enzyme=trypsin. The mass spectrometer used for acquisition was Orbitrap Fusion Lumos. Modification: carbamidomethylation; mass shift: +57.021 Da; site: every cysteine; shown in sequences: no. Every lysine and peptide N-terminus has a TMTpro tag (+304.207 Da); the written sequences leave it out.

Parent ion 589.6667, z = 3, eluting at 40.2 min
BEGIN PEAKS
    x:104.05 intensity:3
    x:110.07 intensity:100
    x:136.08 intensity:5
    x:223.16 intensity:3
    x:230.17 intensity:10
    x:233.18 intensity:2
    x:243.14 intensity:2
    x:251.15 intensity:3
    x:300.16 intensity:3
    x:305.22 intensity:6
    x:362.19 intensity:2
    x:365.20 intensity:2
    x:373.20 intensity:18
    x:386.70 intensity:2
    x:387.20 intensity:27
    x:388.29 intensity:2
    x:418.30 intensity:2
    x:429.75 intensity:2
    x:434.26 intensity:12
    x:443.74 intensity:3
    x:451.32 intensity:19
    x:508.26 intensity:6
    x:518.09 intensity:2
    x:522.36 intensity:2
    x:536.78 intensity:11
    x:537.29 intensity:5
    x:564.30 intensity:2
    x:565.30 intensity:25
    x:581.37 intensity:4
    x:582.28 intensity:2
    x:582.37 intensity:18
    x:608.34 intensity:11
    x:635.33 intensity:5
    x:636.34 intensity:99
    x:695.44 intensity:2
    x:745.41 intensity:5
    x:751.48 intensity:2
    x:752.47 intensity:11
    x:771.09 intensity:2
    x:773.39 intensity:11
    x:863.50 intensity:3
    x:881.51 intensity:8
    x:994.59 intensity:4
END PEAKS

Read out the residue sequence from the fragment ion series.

With m/z 589.6667 and charge 3+, the precursor has a neutral mass of 1765.978 Da.

Take water plus a proton (19.018) as the start and read the y series from the C-terminus:
y1 451.32: +432.30 = K(+304.21)
y2 582.37: +131.05 = M
y3 695.44: +113.07 = L/I
y4 752.47: +57.03 = G
y5 881.51: +129.04 = E
y6 994.59: +113.08 = L/I
End of the y ladder to MH+: 772.40 = an unassigned stretch

b series from the N-terminal end, starting value H+ (1.007):
b1 434.26: +433.25 = E with the terminal +304.21
b2 565.30: +131.04 = M
b3 636.34: +71.04 = A
b4 773.39: +137.05 = H

This spectrum was matched to EMAHLEGLMK, which has a computed mass of 1765.972 Da. Note that the steps do not separate L from I.

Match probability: 99%
Peak identities: imm. M 104.05, imm. H 110.07, int. HL-CO 223.16, int. LE 243.14, int. HL 251.15, int. LEG 300.16, intact tag 305.22, b4++ 387.20, b1 434.26, b5++ 443.74, y1 451.32, b6++ 508.26, b7++ 536.78, a2 537.29, b2 565.30, y2 582.37, a3 608.34, b3 636.34, y3 695.44, a4 745.41, y4 752.47, b4 773.39, y5-H2O 863.50, y5 881.51, y6 994.59